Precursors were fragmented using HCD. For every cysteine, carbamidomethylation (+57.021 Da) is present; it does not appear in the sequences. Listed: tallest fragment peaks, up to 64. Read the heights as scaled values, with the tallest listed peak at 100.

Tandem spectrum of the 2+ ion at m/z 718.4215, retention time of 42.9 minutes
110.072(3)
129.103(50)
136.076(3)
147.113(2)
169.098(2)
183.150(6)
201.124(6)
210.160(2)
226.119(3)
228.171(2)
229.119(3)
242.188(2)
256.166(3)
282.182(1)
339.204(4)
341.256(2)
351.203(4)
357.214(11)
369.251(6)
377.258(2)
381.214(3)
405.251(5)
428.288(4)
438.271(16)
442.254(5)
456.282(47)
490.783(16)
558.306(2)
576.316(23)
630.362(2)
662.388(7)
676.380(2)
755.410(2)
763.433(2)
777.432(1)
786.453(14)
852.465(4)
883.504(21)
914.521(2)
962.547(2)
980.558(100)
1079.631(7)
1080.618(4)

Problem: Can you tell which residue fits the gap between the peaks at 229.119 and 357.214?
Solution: Between the peaks lies a gap of 128.095, matching lysine (K), for which the residue mass is 128.095.

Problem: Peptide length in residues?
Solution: 13 residues.

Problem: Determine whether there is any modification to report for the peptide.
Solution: None to report.

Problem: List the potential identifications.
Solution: DIKVPPPLPQFGK
Certainty: confident

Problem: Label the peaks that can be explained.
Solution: 129.103 y1-H2O | 147.113 y1 | 201.124 a2 | 226.119 PQ internal | 228.171 KV internal | 229.119 b2 | 242.188 IK internal | 339.204 b3-H2O | 341.256 IKV internal | 351.203 y3 | 357.214 b3 | 405.251 PPPL internal | 428.288 a4 | 438.271 b4-H2O | 442.254 y8++ | 456.282 b4 | 490.783 y9++ | 576.316 y5 | 630.362 PPPLPQ internal | 786.453 y7 | 883.504 y8 | 980.558 y9 | 1079.631 y10

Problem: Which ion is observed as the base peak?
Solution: Peak at m/z 980.558, assigned y9: the last 9 residues (PPPLPQFGK), charge 1+.

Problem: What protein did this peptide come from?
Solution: Creatine kinase S-type, mitochondrial (CKMT2, P17540), residues 406 to 418.

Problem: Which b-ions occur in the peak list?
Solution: b2, b3 and b4.